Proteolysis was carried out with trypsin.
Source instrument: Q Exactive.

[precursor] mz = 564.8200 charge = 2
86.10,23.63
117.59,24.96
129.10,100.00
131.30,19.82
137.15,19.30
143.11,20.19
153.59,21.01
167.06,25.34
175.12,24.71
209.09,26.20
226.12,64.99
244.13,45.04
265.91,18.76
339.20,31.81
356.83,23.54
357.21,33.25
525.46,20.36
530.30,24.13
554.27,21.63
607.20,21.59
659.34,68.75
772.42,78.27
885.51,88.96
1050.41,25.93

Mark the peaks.
86.10	imm(L/I)
175.12	y1
226.12	b2-H2O
244.13	b2
339.20	b3-H2O
357.21	b3
530.30	y4
659.34	y5
772.42	y6
885.51	y7

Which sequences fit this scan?
DKLIEQQVR - 0.99

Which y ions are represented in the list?
y1, y4, y5, y6 and y7.

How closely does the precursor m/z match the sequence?
The mass error is -3.9 ppm, as the calculated m/z is 564.8222.

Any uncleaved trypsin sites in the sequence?
Missed cleavage count: 1; located after K2.